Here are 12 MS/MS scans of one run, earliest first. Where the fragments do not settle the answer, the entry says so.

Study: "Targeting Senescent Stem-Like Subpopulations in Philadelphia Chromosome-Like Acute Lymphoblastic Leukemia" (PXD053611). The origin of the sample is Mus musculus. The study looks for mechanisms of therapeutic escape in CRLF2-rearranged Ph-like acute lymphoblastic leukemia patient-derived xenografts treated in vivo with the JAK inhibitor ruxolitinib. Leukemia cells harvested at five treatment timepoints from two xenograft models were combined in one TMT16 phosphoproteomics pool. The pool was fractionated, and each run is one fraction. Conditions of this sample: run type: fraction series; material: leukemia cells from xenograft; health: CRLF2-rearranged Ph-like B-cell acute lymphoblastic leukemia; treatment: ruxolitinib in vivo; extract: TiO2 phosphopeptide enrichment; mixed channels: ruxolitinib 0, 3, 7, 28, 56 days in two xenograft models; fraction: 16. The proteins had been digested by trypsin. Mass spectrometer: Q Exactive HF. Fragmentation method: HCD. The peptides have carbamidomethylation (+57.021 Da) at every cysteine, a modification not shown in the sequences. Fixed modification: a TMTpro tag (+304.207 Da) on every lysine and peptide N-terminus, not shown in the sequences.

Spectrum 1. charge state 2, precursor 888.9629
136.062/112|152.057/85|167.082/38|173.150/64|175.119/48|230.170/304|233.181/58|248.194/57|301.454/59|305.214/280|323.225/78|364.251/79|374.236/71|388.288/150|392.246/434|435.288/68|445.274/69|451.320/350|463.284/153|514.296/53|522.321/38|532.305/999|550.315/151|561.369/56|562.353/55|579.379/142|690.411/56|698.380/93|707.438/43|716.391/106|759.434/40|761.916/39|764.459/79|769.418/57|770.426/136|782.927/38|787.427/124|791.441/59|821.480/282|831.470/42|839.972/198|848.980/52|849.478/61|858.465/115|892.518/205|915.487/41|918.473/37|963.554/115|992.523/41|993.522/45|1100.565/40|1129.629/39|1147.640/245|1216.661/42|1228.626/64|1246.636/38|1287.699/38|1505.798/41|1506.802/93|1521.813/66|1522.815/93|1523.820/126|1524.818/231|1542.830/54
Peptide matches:
1) SAS(ph)PSAAGGQQK (prob. 75%)
2) SASPS(ph)AAGGQQK (prob. 20%)
Peak annotations (best match): {"305.214": "whole tag", "364.251": "a1", "392.246": "b1", "435.288": "a2", "445.274": "b2-H2O", "451.320": "y1", "463.284": "b2", "532.305": "b3-H3PO4", "561.369": "y2-H2O", "562.353": "y2-NH3", "579.379": "y2", "690.411": "y3-NH3", "707.438": "y3", "716.391": "b5-H3PO4", "764.459": "y4", "787.427": "b6-H3PO4", "821.480": "y5", "839.972": "precursor-H3PO4^2+", "858.465": "b7-H3PO4", "892.518": "y6", "915.487": "b8-H3PO4", "963.554": "y7", "1100.565": "b10-H3PO4", "1129.629": "y9-H2O", "1147.640": "y9", "1216.661": "y10-H3PO4", "1228.626": "b11-H3PO4", "1287.699": "y11-H3PO4"}

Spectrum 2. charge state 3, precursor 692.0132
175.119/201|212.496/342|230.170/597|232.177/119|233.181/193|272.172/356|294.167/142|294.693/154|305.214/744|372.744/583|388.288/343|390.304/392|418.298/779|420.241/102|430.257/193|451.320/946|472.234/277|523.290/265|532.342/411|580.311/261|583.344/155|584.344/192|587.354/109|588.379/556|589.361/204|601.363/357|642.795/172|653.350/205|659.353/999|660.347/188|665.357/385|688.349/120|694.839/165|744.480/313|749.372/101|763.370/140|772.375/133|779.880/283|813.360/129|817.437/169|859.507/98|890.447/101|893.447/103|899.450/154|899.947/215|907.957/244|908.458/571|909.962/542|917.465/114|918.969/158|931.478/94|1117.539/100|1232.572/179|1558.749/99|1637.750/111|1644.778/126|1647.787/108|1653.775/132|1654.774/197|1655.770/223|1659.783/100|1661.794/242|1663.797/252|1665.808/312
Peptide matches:
1) LNS(ph)SENGEDRHK (prob. 98%)
Monoisotopic mass: 2073.0137 Da
Peak annotations: {"294.167": "int RH", "294.693": "y2^2+", "305.214": "whole tag", "372.744": "y3^2+", "390.304": "a1", "418.298": "b1", "430.257": "y4^2+", "451.320": "y1", "523.290": "y6^2+", "532.342": "b2", "580.311": "y7^2+", "588.379": "y2", "601.363": "b3-H3PO4", "659.353": "precursor-H3PO4^3+", "688.349": "y9^2+", "694.839": "b10-H3PO4^2+", "744.480": "y3", "763.370": "b11-H3PO4^2+", "779.880": "y11-H3PO4^2+", "817.437": "b5-H3PO4", "859.507": "y4", "931.478": "b6-H3PO4", "1117.539": "b8-H3PO4", "1232.572": "b9-H3PO4", "1558.749": "y11-H3PO4"}

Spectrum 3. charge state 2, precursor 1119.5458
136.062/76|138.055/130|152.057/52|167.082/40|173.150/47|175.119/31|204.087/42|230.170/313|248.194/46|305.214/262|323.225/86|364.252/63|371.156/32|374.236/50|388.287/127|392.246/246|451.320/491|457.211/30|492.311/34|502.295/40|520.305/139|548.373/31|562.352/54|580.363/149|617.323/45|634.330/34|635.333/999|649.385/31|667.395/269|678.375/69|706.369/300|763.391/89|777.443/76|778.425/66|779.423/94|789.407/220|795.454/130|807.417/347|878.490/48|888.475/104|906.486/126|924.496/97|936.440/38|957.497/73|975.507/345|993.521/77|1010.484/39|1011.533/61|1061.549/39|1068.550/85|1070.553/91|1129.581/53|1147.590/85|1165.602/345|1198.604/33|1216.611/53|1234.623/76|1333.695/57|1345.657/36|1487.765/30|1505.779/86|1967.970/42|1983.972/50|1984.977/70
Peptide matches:
1) SQDATVS(ph)PGSEQSEK (prob. 99%)
Monoisotopic mass: 2237.0710 Da
Peak annotations: {"305.214": "whole tag", "364.252": "a1", "371.156": "int PGSE", "392.246": "b1", "451.320": "y1", "492.311": "a2", "502.295": "b2-H2O", "520.305": "b2", "562.352": "y2-H2O", "580.363": "y2", "617.323": "b3-H2O", "635.333": "b3", "649.385": "y3-H2O", "667.395": "y3", "678.375": "a4", "706.369": "b4", "777.443": "y4-H2O", "778.425": "y4-NH3", "779.423": "a5", "789.407": "b5-H2O", "795.454": "y4", "807.417": "b5", "878.490": "a6", "888.475": "b6-H2O", "906.486": "b6", "924.496": "y5", "975.507": "b7-H3PO4", "993.521": "y6-H2O", "1011.533": "y6", "1068.550": "y7", "1070.553": "precursor-H3PO4^2+", "1129.581": "b9-H3PO4", "1147.590": "y8-H2O", "1165.602": "y8", "1216.611": "b10-H3PO4", "1234.623": "y9-H3PO4", "1333.695": "y10-H3PO4", "1345.657": "b11-H3PO4", "1505.779": "y12-H3PO4"}

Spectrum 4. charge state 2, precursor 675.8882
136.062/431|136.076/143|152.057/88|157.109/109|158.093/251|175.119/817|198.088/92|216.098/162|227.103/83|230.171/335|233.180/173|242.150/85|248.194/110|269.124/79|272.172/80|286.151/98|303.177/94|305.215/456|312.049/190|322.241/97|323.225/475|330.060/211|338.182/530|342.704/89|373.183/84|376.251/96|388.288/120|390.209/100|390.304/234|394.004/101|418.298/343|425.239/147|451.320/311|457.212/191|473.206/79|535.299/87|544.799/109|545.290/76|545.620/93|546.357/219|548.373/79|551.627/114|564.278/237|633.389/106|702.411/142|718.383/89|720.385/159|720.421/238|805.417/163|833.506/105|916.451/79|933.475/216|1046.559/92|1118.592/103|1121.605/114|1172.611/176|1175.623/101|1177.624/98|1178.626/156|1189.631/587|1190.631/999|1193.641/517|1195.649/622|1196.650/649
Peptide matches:
1) LQSSLQSQR (prob. 99%)
Monoisotopic mass: 1349.7588 Da
Peak annotations: {"157.109": "y1-H2O", "158.093": "y1-NH3", "175.119": "y1", "286.151": "y2-NH3", "303.177": "y2", "305.215": "whole tag", "373.183": "y3-NH3", "390.209": "y3", "390.304": "a1", "418.298": "b1", "546.357": "b2", "633.389": "b3", "702.411": "b4-H2O", "718.383": "y6", "720.421": "b4", "805.417": "y7", "833.506": "b5", "916.451": "y8-NH3", "933.475": "y8"}

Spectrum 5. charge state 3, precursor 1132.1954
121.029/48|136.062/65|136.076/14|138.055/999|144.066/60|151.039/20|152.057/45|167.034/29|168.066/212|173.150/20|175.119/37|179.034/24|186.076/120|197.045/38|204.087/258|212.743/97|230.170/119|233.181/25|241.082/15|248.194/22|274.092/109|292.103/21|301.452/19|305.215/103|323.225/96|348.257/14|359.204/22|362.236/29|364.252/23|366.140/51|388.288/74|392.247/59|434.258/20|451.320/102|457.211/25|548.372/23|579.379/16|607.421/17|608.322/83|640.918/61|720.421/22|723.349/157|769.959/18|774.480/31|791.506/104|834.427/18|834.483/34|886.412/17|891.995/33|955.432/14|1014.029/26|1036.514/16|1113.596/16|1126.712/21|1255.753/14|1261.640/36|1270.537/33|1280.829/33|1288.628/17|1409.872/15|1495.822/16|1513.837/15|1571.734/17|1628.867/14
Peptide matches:
1) STDDYS(ph)EADEDDEEEGKPSRK (prob. 99%)
Monoisotopic mass: 3393.5555 Da
Peak annotations: {"136.076": "immonium Y", "305.215": "whole tag", "364.252": "a1", "392.247": "b1", "451.320": "y1", "607.421": "y2", "608.322": "b3", "640.918": "y6^2+", "723.349": "b4", "769.959": "y8^2+", "774.480": "y4-NH3", "791.506": "y4", "834.483": "y9^2+", "886.412": "b5", "891.995": "y10^2+", "955.432": "b6-H3PO4", "1014.029": "y12^2+", "1270.537": "b9-H3PO4", "1280.829": "y6", "1409.872": "y7"}

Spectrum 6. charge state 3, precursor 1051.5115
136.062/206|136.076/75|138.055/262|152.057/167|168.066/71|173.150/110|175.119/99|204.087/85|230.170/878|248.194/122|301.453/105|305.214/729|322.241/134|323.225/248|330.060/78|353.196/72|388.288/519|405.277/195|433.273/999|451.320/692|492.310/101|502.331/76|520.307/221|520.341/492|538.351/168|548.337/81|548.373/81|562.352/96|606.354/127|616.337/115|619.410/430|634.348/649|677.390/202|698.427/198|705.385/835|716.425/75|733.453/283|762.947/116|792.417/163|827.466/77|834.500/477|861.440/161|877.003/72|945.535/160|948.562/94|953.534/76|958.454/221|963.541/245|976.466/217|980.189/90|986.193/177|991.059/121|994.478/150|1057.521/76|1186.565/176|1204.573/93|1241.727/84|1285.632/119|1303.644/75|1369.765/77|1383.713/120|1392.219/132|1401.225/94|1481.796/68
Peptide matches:
1) QSNASS(ph)DVEVEEKETNVS(ph)K (prob. 98%)
Monoisotopic mass: 3151.5145 Da
Peak annotations: {"305.214": "whole tag", "405.277": "a1", "433.273": "b1", "451.320": "y1", "492.310": "a2", "520.307": "b2", "520.341": "y2-H3PO4", "562.352": "int EK", "606.354": "a3", "616.337": "b3-H2O", "619.410": "y3-H3PO4", "634.348": "b3", "677.390": "a4", "698.427": "y7-H3PO4^2+", "705.385": "b4", "733.453": "y4-H3PO4", "762.947": "y8-H3PO4^2+", "792.417": "b5", "827.466": "y9-H3PO4^2+", "834.500": "y5-H3PO4", "861.440": "b6-H3PO4", "877.003": "y10-H3PO4^2+", "963.541": "y6-H3PO4", "976.466": "b7-H3PO4", "991.059": "y12-H3PO4^2+", "1204.573": "b9-H3PO4", "1303.644": "b10-H3PO4"}

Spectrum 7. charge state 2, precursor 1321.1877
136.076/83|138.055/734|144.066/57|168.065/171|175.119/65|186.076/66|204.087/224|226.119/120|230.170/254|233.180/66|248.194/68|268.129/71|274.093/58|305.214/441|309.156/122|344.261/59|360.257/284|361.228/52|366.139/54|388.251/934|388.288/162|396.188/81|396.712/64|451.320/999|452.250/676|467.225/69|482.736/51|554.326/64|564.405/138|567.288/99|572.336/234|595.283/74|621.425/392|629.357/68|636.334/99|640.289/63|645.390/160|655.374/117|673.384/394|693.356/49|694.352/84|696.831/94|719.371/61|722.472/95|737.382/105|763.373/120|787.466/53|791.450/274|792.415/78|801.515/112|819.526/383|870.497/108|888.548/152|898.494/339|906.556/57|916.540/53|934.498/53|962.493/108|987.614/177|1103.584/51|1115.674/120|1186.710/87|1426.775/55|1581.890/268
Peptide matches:
1) M(ox)PSTPQPPNSAGAVS(ph)PTGIK (prob. 99%)
Monoisotopic mass: 2640.3479 Da
Peak annotations: {"305.214": "whole tag", "309.156": "int PPN", "396.188": "int PPNS", "451.320": "y1", "452.250": "b1", "467.225": "int PPNSA", "564.405": "y2", "572.336": "b3-CH4SO", "621.425": "y3", "636.334": "b3", "673.384": "b4-CH4SO", "719.371": "b4-H2O", "722.472": "y4", "737.382": "b4", "791.450": "y14-H3PO4^2+", "801.515": "y5-H2O", "819.526": "y5", "888.548": "y6-H3PO4", "898.494": "b6-CH4SO", "934.498": "a6", "962.493": "b6", "987.614": "y7-H3PO4", "1115.674": "y9-H3PO4", "1186.710": "y10-H3PO4", "1581.890": "y14-H3PO4"}

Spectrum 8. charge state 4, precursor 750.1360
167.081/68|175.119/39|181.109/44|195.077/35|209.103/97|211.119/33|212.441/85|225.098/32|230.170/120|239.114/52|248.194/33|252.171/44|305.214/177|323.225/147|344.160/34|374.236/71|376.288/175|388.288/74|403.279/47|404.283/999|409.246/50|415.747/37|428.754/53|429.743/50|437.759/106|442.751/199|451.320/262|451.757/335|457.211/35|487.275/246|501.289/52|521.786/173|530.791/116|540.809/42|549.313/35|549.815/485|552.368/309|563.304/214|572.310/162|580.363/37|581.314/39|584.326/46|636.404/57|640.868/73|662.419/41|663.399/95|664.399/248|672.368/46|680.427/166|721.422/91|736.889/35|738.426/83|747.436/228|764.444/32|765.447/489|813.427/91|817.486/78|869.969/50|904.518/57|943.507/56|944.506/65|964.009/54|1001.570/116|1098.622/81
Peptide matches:
1) VPYTHASTLSEELS(ph)PPSHQTK (prob. 90%)
2) VPYTHASTLS(ph)EELSPPSHQTK (prob. 5%)
Monoisotopic mass: 2996.5142 Da
Peak annotations (best match): {"181.109": "int HA-CO", "209.103": "int HA", "211.119": "int TH-CO", "225.098": "int SH", "239.114": "int TH", "305.214": "whole tag", "376.288": "a1", "404.283": "b1", "409.246": "y4^2+", "442.751": "b5-H2O^2+", "451.320": "y1", "451.757": "b5^2+", "487.275": "b6^2+", "501.289": "y6^2+", "521.786": "b7-H2O^2+", "530.791": "b7^2+", "540.809": "y7-H2O^2+", "549.815": "y7^2+", "552.368": "y2", "572.310": "b8-H2O^2+", "581.314": "b8^2+", "584.326": "y8-H3PO4^2+", "636.404": "a3", "640.868": "y9-H3PO4^2+", "662.419": "y3-H2O", "663.399": "y3-NH3", "664.399": "b3", "672.368": "b10-H2O^2+", "680.427": "y3", "736.889": "b11-H2O^2+", "747.436": "b4-H2O", "765.447": "b4", "813.427": "y12-H3PO4^2+", "817.486": "y4", "869.969": "y13-H3PO4^2+", "904.518": "y5", "964.009": "y15-H3PO4^2+", "1001.570": "y6", "1098.622": "y7"}

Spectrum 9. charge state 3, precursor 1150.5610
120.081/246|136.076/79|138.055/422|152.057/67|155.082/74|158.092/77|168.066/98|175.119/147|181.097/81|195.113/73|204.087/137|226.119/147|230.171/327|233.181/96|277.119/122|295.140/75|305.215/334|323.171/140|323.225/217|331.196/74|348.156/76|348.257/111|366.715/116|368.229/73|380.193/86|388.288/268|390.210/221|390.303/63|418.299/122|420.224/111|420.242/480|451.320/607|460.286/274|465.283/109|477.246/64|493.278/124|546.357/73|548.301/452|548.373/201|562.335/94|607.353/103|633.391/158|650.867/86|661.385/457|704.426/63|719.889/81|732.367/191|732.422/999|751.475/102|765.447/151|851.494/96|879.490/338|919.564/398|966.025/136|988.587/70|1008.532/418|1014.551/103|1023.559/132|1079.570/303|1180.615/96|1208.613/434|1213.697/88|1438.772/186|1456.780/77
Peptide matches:
1) DQLAFEAEPPPQGLSS(ph)SPQS(ph)PAGSRK (prob. 50%)
2) DQLAFEAEPPPQGLS(ph)SSPQS(ph)PAGSRK (prob. 30%)
3) DQLAFEAEPPPQGLSSS(ph)PQS(ph)PAGSRK (prob. 15%)
Peak annotations (best match): {"120.081": "immonium F", "195.113": "int PP", "226.119": "int PQ", "277.119": "int FE", "305.215": "whole tag", "323.171": "int PPQ", "348.156": "int AFE", "380.193": "int PPQG", "420.224": "int PPPQ", "420.242": "b1", "451.320": "y1", "460.286": "y6^2+", "477.246": "int PPPQG", "493.278": "int PPQGL", "548.301": "b2", "607.353": "y9-H3PO4^2+", "633.391": "a3", "650.867": "y10-H3PO4^2+", "661.385": "b3", "704.426": "a4", "732.422": "b4", "751.475": "y4", "851.494": "a5", "879.490": "b5", "919.564": "y6", "988.587": "y7-H3PO4", "1008.532": "b6", "1079.570": "b7", "1180.615": "a8", "1208.613": "b8", "1213.697": "y9-H3PO4"}

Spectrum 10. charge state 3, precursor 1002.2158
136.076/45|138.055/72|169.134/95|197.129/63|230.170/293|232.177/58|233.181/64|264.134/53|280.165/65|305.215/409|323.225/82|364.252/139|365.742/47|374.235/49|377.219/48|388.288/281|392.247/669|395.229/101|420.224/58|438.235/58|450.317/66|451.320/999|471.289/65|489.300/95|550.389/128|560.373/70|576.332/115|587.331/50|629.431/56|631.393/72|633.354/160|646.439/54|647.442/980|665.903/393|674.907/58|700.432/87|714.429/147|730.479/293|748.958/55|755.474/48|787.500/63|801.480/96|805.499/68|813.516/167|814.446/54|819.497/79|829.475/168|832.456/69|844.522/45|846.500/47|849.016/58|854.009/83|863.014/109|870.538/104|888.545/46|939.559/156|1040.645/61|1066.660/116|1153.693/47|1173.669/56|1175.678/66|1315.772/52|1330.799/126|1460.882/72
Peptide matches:
1) SPSGPVKS(ph)PPLSPVGTT(ph)PVK (prob. 98%)
Monoisotopic mass: 3003.6269 Da
Peak annotations: {"169.134": "int PV-CO", "197.129": "int PV", "305.215": "whole tag", "364.252": "a1", "365.742": "y4-H3PO4^2+", "392.247": "b1", "395.229": "int PPLS", "438.235": "int PSGPV", "451.320": "y1", "471.289": "b2-H2O", "489.300": "b2", "550.389": "y2", "576.332": "b3", "629.431": "y3-H2O", "631.393": "b7^2+", "633.354": "b4", "647.442": "y3", "665.903": "b8-H3PO4^2+", "714.429": "b9-H3PO4^2+", "730.479": "y4-H3PO4", "801.480": "a6", "819.497": "b11-H3PO4^2+", "829.475": "b6", "863.014": "b12-H3PO4^2+", "870.538": "int PSGPVK", "888.545": "y6-H3PO4", "1330.799": "b8-H3PO4"}

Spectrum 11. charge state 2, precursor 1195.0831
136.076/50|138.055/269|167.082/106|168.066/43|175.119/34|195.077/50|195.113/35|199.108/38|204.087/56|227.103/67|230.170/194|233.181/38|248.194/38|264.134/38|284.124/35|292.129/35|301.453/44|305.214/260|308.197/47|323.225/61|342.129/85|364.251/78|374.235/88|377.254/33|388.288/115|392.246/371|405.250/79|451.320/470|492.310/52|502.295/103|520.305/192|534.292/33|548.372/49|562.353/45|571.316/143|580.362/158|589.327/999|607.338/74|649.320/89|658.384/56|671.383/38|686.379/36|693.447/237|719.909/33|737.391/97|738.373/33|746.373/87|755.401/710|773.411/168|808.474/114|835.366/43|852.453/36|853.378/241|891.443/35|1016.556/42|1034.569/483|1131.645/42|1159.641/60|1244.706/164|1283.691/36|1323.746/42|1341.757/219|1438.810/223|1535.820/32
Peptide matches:
1) SQS(ph)PS(ph)PPPLPEDLEK (prob. 99%)
Monoisotopic mass: 2388.1512 Da
Peak annotations: {"195.113": "int PP", "199.108": "int PE-CO", "227.103": "int PE", "305.214": "whole tag", "308.197": "int PPL", "342.129": "int PED", "364.251": "a1", "392.246": "b1", "405.250": "int PPPL", "451.320": "y1", "492.310": "a2", "502.295": "b2-H2O", "520.305": "b2", "534.292": "int PPLPE", "562.353": "y2-H2O", "580.362": "y2", "589.327": "b3-H3PO4", "649.320": "int PPLPED", "671.383": "y9^2+", "686.379": "b4-H3PO4", "693.447": "y3", "719.909": "y10^2+", "808.474": "y4", "853.378": "b5-H3PO4", "1016.556": "y6-H2O", "1034.569": "y6", "1244.706": "y8", "1323.746": "y9-H2O", "1341.757": "y9", "1438.810": "y10"}

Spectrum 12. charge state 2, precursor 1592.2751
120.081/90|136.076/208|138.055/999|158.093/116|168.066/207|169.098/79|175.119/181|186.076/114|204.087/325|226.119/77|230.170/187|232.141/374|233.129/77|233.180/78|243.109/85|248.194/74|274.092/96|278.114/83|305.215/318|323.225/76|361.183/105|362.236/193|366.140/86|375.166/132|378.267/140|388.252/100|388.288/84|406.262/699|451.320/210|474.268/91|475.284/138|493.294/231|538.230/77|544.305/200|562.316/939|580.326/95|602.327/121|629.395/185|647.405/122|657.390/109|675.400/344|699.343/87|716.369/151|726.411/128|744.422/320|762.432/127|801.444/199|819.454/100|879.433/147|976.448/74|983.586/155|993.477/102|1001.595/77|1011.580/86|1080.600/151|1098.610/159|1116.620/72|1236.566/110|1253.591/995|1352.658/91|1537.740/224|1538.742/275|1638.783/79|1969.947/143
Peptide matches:
1) TSSIS(ph)GPLSPAYTGQVPYNYNQLEGR (prob. 50%)
2) TSSISGPLS(ph)PAYTGQVPYNYNQLEGR (prob. 40%)
3) TSS(ph)ISGPLSPAYTGQVPYNYNQLEGR (prob. 5%)
Peak annotations (best match): {"136.076": "immonium Y", "158.093": "y1-NH3", "169.098": "int PA", "175.119": "y1", "232.141": "y2", "243.109": "int NQ", "278.114": "int YN", "305.215": "whole tag", "361.183": "y3", "375.166": "int PYN", "378.267": "a1", "406.262": "b1", "474.268": "y4", "475.284": "b2-H2O", "493.294": "b2", "538.230": "int PYNY", "562.316": "b3-H2O", "580.326": "b3", "602.327": "y5", "675.400": "b4-H2O", "699.343": "y6-NH3", "716.369": "y6", "762.432": "b5-H3PO4", "819.454": "b6-H3PO4", "879.433": "y7", "976.448": "y8-NH3", "993.477": "y8", "1116.620": "b9-H3PO4", "1236.566": "y10-NH3", "1253.591": "y10", "1352.658": "y11", "1537.740": "y13", "1538.742": "y13 13C", "1638.783": "y14", "1969.947": "y17"}